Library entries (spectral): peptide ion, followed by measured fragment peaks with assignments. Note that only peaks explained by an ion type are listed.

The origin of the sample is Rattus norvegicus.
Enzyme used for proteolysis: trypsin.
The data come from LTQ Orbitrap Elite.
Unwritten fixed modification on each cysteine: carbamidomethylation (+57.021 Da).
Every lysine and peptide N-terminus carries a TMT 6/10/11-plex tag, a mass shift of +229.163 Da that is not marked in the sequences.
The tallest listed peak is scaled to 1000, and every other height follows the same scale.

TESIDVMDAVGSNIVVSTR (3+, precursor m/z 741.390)
104.053/188 Imm-M
175.119/148 y1+
187.108/53 internal VS
215.103/67 internal DV
230.170/291 whole tag
247.075/179 internal MD
258.157/69 y2-H2O+
346.146/59 internal DVM
363.199/175 y3+
372.190/76 internal GSNI
460.264/91 b2+
462.272/126 y4+
547.292/173 b3+
561.335/151 y5+
660.378/176 b4+
674.429/79 y6+
775.404/1000 b5+
788.474/87 y7+
874.473/436 b6+
875.487/214 y8+
915.505/56 y9-NH3+
932.517/771 y9+
1005.525/67 b7+
1120.542/196 b8+
1191.600/116 b9+
1217.670/96 y12+
Confidence: near certain, 99%

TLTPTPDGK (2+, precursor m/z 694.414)
199.108/48 internal TP
230.170/1000 whole tag
303.224/73 a1+
331.218/263 b1+
376.276/222 y1+
416.311/66 a2+
422.242/35 y6++
433.297/443 y2+
444.301/299 b2+
517.359/88 a3+
527.345/40 b3-H2O+
545.349/381 b3+
645.376/311 y4+
685.414/55 prec-H2O++
843.478/343 y6+
Confidence: near certain, 99%

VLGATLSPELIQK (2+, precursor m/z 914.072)
102.054/56 Imm-E
227.104/81 internal PE
230.170/1000 whole tag
301.243/276 a1+
329.238/601 b1+
340.186/82 internal PEL
376.276/328 y1+
414.330/76 a2+
442.322/247 b2+
499.342/193 b3+
504.334/312 y2+
570.387/158 b4+
617.419/188 y3+
653.429/88 b5-H2O+
671.430/277 b5+
766.510/83 b6-H2O+
784.523/148 b6+
871.545/343 b7+
956.599/304 y6+
Confidence: near certain, 99%

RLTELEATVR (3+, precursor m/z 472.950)
102.055/289 Imm-E
112.087/81 Imm-R-NH3
158.093/244 y1-NH3+
175.119/837 y1+
193.639/99 b1++
230.170/1000 whole tag
365.226/144 b4++
375.235/120 y3+
421.769/79 b5++
446.272/426 y4+
466.949/88 prec-H2O+++
482.329/112 b2-NH3+
486.290/313 b6++
521.809/257 b7++
557.309/71 y5-H2O+
563.327/136 b8-H2O++
572.330/141 b8++
575.314/384 y5+
583.376/122 b3-NH3+
688.398/146 y6+
712.419/241 b4-NH3+
Confidence: near certain, 99%